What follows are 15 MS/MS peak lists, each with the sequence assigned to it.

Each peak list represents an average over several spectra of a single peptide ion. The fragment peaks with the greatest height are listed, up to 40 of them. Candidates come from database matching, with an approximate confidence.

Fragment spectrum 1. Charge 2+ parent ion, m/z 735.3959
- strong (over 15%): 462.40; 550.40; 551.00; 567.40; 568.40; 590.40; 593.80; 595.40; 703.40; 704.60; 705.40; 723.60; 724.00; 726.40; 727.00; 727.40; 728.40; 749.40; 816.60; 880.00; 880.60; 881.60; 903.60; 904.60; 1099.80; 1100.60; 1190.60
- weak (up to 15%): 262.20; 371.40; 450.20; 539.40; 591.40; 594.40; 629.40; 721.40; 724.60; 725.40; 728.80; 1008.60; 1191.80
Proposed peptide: Q(-17.03)TASPVSIIQTVDK (confidence 0.99)
Mods: cyclisation to pyroglutamate on Q1; Elemental formula: C64H108N16O23; Bonds covered: 8 of 13; Residues the ladder does not order: Q1-T2, A3-S4, P5-V6, T11-V12, D13-K14
Peak annotations: 262.20 -> y2, 371.40 -> b4, 462.40 -> y4, 539.40 -> a6, 550.40 -> b6-NH3, 567.40 -> b6, 568.40 -> b6 13C, 590.40 -> y5, 591.40 -> y5 13C, 629.40 -> y12++, 703.40 -> y6, 704.60 -> y6 13C, 726.40 -> prec-H2O++, 749.40 -> b8-H2O, 816.60 -> y7, 880.60 -> b9, 881.60 -> b9 13C, 903.60 -> y8, 904.60 -> y8 13C, 1008.60 -> b10, 1099.80 -> y10

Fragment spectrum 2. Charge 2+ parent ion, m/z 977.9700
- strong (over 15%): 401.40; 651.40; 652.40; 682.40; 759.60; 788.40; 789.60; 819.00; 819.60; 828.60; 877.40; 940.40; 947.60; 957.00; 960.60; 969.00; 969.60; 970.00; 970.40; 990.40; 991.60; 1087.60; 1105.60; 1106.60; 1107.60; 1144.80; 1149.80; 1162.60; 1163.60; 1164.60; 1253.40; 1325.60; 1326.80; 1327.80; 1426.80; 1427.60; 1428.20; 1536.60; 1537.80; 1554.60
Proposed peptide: MAVVQTYGDTTHTFVER (confidence 0.99)
Mods: none; Elemental formula: C85H131N23O28S; Bonds covered: 9 of 16; Residues the ladder does not order: M1-A2, T13-R17
Peak annotations: 401.40 -> b4, 651.40 -> y5, 652.40 -> y5 13C, 788.40 -> y6, 877.40 -> y15++, 947.60 -> b9-H2O, 969.00 -> prec-H2O++, 990.40 -> y8, 1087.60 -> y9-H2O, 1105.60 -> y9, 1106.60 -> y9 13C, 1162.60 -> y10, 1163.60 -> y10 13C, 1325.60 -> y11, 1426.80 -> y12, 1554.60 -> y13

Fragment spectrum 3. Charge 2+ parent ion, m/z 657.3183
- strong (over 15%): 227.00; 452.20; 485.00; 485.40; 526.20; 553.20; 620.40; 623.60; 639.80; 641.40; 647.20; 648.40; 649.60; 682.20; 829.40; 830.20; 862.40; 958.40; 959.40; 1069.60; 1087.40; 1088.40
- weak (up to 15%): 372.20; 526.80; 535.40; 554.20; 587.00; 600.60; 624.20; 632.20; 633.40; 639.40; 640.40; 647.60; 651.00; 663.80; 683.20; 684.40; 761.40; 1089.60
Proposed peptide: ILEEFETGM(+15.99)TK (confidence 0.99)
Mods: oxidation on M9; Elemental formula: C57H92N12O21S; Bonds covered: 6 of 10; Residues the ladder does not order: G8-K11
Peak annotations: 227.00 -> b2, 452.20 -> y4, 553.20 -> y5, 554.20 -> y5 13C, 632.20 -> b5, 648.40 -> prec-H2O++, 682.20 -> y6, 683.20 -> y6 13C, 761.40 -> b6, 829.40 -> y7, 862.40 -> b7, 958.40 -> y8, 1087.40 -> y9, 1088.40 -> y9 13C

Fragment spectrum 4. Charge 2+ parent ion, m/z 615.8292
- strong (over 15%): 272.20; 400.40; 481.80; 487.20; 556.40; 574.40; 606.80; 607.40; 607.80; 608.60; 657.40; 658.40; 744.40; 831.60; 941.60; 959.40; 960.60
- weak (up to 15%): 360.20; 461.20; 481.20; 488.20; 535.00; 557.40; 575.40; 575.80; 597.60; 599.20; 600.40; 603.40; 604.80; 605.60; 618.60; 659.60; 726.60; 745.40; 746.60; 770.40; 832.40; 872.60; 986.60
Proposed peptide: MLDTIGISQPR (confidence 0.99)
Mods: none; Elemental formula: C52H91N15O17S; Bonds covered: 8 of 10; Residues the ladder does not order: M1-L2, P10-R11
Peak annotations: 272.20 -> y2, 360.20 -> b3, 400.40 -> y3, 461.20 -> b4, 487.20 -> y4, 488.20 -> y4 13C, 556.40 -> b5-H2O, 557.40 -> b5-H2O 13C, 574.40 -> b5, 575.40 -> b5 13C, 600.40 -> y5, 606.80 -> prec-H2O++, 657.40 -> y6, 658.40 -> y6 13C, 744.40 -> b7, 745.40 -> b7 13C, 770.40 -> y7, 831.60 -> b8, 832.40 -> b8 13C, 941.60 -> b9-H2O, 959.40 -> b9, 960.60 -> b9 13C, 986.60 -> y9

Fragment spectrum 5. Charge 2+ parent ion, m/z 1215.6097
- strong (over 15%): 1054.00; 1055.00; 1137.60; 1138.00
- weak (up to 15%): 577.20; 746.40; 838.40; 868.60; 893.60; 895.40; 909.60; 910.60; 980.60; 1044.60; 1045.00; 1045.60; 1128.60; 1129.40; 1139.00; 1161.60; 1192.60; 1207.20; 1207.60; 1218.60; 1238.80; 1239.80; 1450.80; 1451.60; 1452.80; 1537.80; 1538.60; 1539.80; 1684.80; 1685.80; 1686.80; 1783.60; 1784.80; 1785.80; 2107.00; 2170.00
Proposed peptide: GVPAPPGAVFSPDVMVAFNSLDSR (confidence 0.90)
Mods: none; Elemental formula: C109H168N28O33S; Bonds covered: 9 of 23; Residues the ladder does not order: G1-V2, P3-A4, P5-V9, P12-D13, V14-V16, F18-N19, S20-R24
Peak annotations: 577.20 -> y5, 746.40 -> b9, 838.40 -> y7, 893.60 -> b10, 909.60 -> y8, 910.60 -> y8 13C, 980.60 -> b11, 1044.60 -> y20-H2O++, 1054.00 -> y20++, 1137.60 -> y22++, 1192.60 -> b13, 1238.80 -> y11, 1239.80 -> y11 13C, 1450.80 -> y13, 1537.80 -> y14, 1684.80 -> y15, 1685.80 -> y15 13C

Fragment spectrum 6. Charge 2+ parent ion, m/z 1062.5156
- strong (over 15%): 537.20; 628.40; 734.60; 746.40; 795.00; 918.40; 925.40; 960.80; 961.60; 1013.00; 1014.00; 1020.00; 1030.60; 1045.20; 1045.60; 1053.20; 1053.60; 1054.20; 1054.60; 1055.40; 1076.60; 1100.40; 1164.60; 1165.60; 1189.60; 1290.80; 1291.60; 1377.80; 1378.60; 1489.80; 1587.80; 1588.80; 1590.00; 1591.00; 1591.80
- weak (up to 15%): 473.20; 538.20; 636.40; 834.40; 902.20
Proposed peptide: M(+15.99)M(+15.99)LEPLSTNDPEVFDIIK (confidence 0.90)
Mods: oxidation on M1 and oxidation on M2; Elemental formula: C93H150N20O32S2; Bonds covered: 7 of 17; Residues the ladder does not order: M1-E4, P5-L6, N9-D10, P11-E12, F14-K18
Peak annotations: 537.20 -> b4, 538.20 -> b4 13C, 734.60 -> y6, 834.40 -> b7, 960.80 -> y8, 1053.20 -> prec-H2O++, 1164.60 -> b10, 1165.60 -> b10 13C, 1189.60 -> y10, 1290.80 -> y11, 1377.80 -> y12, 1489.80 -> b13, 1587.80 -> y14, 1588.80 -> y14 13C

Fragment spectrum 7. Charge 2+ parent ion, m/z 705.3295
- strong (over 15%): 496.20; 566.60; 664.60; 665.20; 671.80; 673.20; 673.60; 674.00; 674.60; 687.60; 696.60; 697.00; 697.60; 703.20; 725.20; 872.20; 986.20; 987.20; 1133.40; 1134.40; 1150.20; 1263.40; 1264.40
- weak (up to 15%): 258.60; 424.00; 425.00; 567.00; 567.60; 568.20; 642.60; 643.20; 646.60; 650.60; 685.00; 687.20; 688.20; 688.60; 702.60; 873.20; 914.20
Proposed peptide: M(+15.99)EFNFNDHVLK (confidence 0.99)
Mods: oxidation on M1; Elemental formula: C63H92N16O19S; Bonds covered: 7 of 10; Residues the ladder does not order: M1-E2, N6-D7, H8-V9
Peak annotations: 424.00 -> b3, 496.20 -> y4, 685.00 -> b5, 697.00 -> prec-NH3++, 725.20 -> y6, 872.20 -> y7, 873.20 -> y7 13C, 914.20 -> b7, 986.20 -> y8, 987.20 -> y8 13C, 1133.40 -> y9, 1134.40 -> y9 13C, 1150.20 -> b9, 1263.40 -> b10

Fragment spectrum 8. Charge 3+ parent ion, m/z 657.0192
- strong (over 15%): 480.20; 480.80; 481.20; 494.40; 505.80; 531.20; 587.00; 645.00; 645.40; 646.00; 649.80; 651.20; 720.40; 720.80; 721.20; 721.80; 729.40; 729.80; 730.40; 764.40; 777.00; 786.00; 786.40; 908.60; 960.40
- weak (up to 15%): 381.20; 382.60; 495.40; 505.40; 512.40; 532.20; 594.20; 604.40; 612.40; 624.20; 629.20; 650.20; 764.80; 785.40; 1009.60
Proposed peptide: EGVILPIWTPVNPSFGDK (confidence 0.90)
Mods: none; Elemental formula: C93H141N21O26; Bonds covered: 7 of 17; Residues the ladder does not order: E1-I4, P6-I7, P10-V11, P13-K18
Peak annotations: 381.20 -> b4-H2O, 480.80 -> y9++, 494.40 -> b5-H2O, 495.40 -> b5-H2O 13C, 505.40 -> b9++, 512.40 -> b5, 531.20 -> y10++, 624.20 -> y11++, 650.20 -> y6, 651.20 -> prec-H2O+++, 729.40 -> y13++, 764.40 -> y7, 786.00 -> y14++, 908.60 -> b8, 960.40 -> y9, 1009.60 -> b9

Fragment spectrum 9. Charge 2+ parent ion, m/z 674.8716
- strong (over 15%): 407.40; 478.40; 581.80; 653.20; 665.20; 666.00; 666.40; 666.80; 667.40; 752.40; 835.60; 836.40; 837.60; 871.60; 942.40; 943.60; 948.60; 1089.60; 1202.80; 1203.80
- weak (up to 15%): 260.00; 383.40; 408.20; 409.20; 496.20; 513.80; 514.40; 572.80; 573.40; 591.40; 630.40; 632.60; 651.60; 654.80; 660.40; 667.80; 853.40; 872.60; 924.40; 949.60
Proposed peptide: ADTLLDELAFLK (confidence 0.99)
Mods: none; Elemental formula: C62H101N13O20; Bonds covered: 7 of 11; Residues the ladder does not order: A1-L4, D6-E7
Peak annotations: 260.00 -> y2 or a3, 383.40 -> b4-H2O, 407.40 -> y3, 408.20 -> y3 13C, 478.40 -> y4, 496.20 -> b5-H2O, 514.40 -> b5, 591.40 -> y5, 666.00 -> prec-H2O++, 835.60 -> y7, 836.40 -> y7 13C, 853.40 -> b8-H2O, 871.60 -> b8, 872.60 -> b8 13C, 942.40 -> b9, 943.60 -> b9 13C, 948.60 -> y8, 949.60 -> y8 13C, 1089.60 -> b10, 1202.80 -> b11, 1203.80 -> b11 13C

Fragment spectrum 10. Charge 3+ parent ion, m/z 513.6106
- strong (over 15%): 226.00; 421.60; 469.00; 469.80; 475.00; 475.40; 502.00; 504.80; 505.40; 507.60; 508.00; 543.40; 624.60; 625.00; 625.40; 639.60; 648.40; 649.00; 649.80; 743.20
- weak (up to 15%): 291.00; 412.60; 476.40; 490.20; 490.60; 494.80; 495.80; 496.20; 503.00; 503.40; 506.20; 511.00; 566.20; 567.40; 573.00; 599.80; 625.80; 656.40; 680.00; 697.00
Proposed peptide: DKPLKDVSIHDSGK (confidence 0.99)
Mods: none; Elemental formula: C66H111N19O23; Bonds covered: 9 of 13; Residues the ladder does not order: L4-D6, I9-H10, S12-G13
Peak annotations: 291.00 -> y3, 421.60 -> y8++, 475.40 -> y13+++, 507.60 -> prec-H2O+++, 543.40 -> y5 or y10++, 567.40 -> b10++, 599.80 -> y11++, 625.00 -> b11++, 648.40 -> y12++, 656.40 -> y6, 697.00 -> b13++, 743.20 -> y7

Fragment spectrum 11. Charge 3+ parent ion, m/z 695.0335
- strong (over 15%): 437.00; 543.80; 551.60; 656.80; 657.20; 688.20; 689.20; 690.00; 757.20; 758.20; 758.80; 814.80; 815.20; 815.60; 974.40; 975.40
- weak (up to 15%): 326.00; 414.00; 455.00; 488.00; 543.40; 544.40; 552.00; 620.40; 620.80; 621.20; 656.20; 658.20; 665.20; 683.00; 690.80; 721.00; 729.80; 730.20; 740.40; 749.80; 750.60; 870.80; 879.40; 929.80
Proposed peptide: E(-18.01)LTELGEQVKPHFEGIFK (confidence 0.99)
Mods: cyclisation to pyroglutamate on E1; Elemental formula: C97H147N23O28; Bonds covered: 9 of 17; Residues the ladder does not order: E1-L2, Q8-V9, P11-H12, F13-K18
Peak annotations: 326.00 -> b3, 437.00 -> b4-H2O, 455.00 -> b4, 551.60 -> y9++, 620.40 -> y16+++, 665.20 -> y11++, 689.20 -> prec-H2O+++, 729.80 -> y12++, 740.40 -> y6, 758.20 -> y13++, 815.20 -> y14++, 879.40 -> y15++, 929.80 -> y16++, 974.40 -> y8, 975.40 -> y8 13C

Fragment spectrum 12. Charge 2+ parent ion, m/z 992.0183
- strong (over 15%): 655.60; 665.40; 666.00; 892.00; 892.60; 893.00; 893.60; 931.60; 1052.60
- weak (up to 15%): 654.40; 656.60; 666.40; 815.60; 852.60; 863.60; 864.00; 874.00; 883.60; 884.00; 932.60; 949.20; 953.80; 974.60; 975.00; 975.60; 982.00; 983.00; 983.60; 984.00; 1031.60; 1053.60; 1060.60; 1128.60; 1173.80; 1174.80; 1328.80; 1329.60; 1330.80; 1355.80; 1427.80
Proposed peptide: AEGPAVERLEFEVQVGPR (confidence 0.90)
Mods: none; Elemental formula: C87H139N25O28; Bonds covered: 8 of 17; Residues the ladder does not order: A1-E2, P4-E7, F11-E12, Q14-R18
Peak annotations: 654.40 -> b7, 655.60 -> y6, 656.60 -> y6 13C, 863.60 -> y15++, 892.00 -> y16++, 931.60 -> y8, 932.60 -> y8 13C, 983.00 -> prec-H2O++, 1052.60 -> b10, 1053.60 -> b10 13C, 1060.60 -> y9, 1173.80 -> y10, 1174.80 -> y10 13C, 1328.80 -> b12, 1427.80 -> b13

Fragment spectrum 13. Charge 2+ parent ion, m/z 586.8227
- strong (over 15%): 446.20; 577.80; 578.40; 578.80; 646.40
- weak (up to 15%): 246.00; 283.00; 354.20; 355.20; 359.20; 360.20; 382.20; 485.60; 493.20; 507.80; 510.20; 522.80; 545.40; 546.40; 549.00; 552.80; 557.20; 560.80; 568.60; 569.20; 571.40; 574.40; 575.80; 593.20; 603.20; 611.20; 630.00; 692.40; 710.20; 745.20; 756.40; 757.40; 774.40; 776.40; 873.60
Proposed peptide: QGNVQTVSLAR (confidence 0.99)
Mods: none; Elemental formula: C48H85N17O17; Bonds covered: 7 of 10; Residues the ladder does not order: Q1-N3, A10-R11
Peak annotations: 246.00 -> y2, 283.00 -> b3-NH3, 359.20 -> y3, 382.20 -> b4-NH3, 446.20 -> y4, 510.20 -> b5-NH3, 545.40 -> y5, 577.80 -> prec-H2O++, 611.20 -> b6-NH3, 646.40 -> y6, 756.40 -> y7-H2O, 774.40 -> y7, 873.60 -> y8

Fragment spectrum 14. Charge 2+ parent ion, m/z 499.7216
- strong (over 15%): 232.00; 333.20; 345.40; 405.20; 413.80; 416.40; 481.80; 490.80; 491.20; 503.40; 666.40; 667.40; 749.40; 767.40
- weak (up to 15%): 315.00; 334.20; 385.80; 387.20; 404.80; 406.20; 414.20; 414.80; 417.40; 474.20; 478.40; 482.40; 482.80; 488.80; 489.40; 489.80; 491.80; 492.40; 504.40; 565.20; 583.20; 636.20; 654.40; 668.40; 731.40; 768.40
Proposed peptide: DGC(+57.02)YSAIGR (confidence 0.99)
Mods: carbamidomethylation on C3; Elemental formula: C40H63N13O15S; Bonds covered: 6 of 8; Residues the ladder does not order: D1-G2, G8-R9
Peak annotations: 232.00 -> y2, 333.20 -> b3, 345.40 -> y3, 413.80 -> y7++, 416.40 -> y4, 417.40 -> y4 13C, 490.80 -> prec-H2O++, 503.40 -> y5, 565.20 -> b5-H2O, 583.20 -> b5, 636.20 -> b6-H2O, 654.40 -> b6, 666.40 -> y6, 667.40 -> y6 13C, 749.40 -> b7-H2O, 767.40 -> b7, 768.40 -> b7 13C

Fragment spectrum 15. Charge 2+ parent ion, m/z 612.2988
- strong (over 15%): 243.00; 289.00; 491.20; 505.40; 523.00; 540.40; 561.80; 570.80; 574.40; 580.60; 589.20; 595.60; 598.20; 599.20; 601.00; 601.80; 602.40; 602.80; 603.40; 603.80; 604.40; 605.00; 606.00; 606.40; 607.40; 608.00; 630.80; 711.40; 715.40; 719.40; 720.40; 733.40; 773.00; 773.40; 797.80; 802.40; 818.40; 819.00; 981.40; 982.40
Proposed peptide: LEYVDLSDNR (confidence 0.99)
Mods: none; Elemental formula: C52H82N14O20; Bonds covered: 5 of 9; Residues the ladder does not order: L1-E2, S7-R10
Peak annotations: 491.20 -> y4, 505.40 -> b4, 603.40 -> prec-H2O++, 604.40 -> y5, 715.40 -> b6-H2O, 719.40 -> y6, 720.40 -> y6 13C, 733.40 -> b6, 802.40 -> b7-H2O, 818.40 -> y7, 981.40 -> y8, 982.40 -> y8 13C

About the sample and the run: The sample under study is from Danio rerio. MS/MS fragmentation: CID. Fragment tolerance: 0.5 m/z.